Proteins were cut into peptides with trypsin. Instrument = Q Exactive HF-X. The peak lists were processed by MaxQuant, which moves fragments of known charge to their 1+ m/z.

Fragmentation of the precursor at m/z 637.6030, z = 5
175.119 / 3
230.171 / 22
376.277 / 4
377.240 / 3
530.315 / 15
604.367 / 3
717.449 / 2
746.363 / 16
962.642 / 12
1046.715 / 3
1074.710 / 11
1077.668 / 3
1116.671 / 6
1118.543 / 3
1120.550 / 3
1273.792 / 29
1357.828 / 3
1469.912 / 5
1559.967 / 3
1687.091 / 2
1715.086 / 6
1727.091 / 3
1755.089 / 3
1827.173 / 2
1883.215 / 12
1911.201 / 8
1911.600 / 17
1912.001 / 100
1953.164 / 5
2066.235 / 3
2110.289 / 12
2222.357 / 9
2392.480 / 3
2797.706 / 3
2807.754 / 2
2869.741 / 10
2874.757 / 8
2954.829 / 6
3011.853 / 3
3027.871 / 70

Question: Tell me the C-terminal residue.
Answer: K (lysine).

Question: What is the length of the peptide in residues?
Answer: 18 residues.

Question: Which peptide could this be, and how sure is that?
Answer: [+229.1629]-FVQLK[+229.1629]PGEK[+229.1629]PVPVDQTK[+229.1629]K[+229.1629], probability 99%

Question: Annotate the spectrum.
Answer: 230.17 -> tag ion | 376.28 -> y1 | 377.24 -> b1 | 604.37 -> b3 | 717.45 -> b4 | 962.64 -> y4 | 1046.72 -> a5 | 1074.71 -> b5 | 1077.67 -> y5 | 1273.79 -> y7 | 1357.83 -> b8 | 1469.91 -> y9 | 1687.09 -> a9 | 1715.09 -> b9 | 1827.17 -> y10 | 1883.22 -> a11 | 1911.20 -> b11 | 2110.29 -> y13 | 2222.36 -> b14 | 2807.75 -> y17

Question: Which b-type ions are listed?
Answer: b1, b3, b4, b5, b8, b9, b11 and b14.

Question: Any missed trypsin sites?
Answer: Count: 1. Location: after K17.

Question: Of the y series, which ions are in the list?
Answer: y1, y4, y5, y7, y9, y10, y13 and y17.